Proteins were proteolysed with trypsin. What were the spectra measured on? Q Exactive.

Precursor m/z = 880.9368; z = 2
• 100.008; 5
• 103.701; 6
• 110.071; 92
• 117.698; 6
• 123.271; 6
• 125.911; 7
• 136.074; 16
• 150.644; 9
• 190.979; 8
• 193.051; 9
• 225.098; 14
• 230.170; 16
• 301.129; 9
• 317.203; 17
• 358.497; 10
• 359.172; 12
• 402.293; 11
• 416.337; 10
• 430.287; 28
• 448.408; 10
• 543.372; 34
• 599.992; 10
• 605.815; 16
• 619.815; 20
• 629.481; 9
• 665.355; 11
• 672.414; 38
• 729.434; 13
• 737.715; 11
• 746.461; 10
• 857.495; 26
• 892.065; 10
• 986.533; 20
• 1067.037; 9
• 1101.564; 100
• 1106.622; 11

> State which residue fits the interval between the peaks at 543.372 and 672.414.
Taking the difference yields 129.042, in agreement with glutamate (E), residue mass 129.043.

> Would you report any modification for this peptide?
Yes, record a TMT 6/10/11-plex tag on the N-terminus.

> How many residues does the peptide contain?
Length: 13 residues.

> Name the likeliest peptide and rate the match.
(+229.16)-SLLEGQEDHYNNL
Certainty: almost certain, 99%

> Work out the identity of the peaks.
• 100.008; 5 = ?
• 103.701; 6 = ?
• 110.071; 92 = imm H
• 117.698; 6 = ?
• 123.271; 6 = ?
• 125.911; 7 = ?
• 136.074; 16 = imm Y
• 150.644; 9 = ?
• 190.979; 8 = ?
• 193.051; 9 = ?
• 225.098; 14 = ?
• 230.170; 16 = intact tag
• 301.129; 9 = internal HY
• 317.203; 17 = b_1
• 358.497; 10 = ?
• 359.172; 12 = ?
• 402.293; 11 = a_2
• 416.337; 10 = ?
• 430.287; 28 = b_2
• 448.408; 10 = ?
• 543.372; 34 = b_3
• 599.992; 10 = ?
• 605.815; 16 = ?
• 619.815; 20 = b_9++
• 629.481; 9 = ?
• 665.355; 11 = ?
• 672.414; 38 = b_4
• 729.434; 13 = b_5
• 737.715; 11 = ?
• 746.461; 10 = ?
• 857.495; 26 = b_6
• 892.065; 10 = ?
• 986.533; 20 = b_7
• 1067.037; 9 = ?
• 1101.564; 100 = b_8
• 1106.622; 11 = ?

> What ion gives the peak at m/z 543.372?
The signal at m/z 543.372 is annotated b_3: the first 3 residues (SLL), charge 1+.

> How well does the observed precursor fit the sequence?
Against the calculated m/z of 880.9363, the error is +0.6 ppm.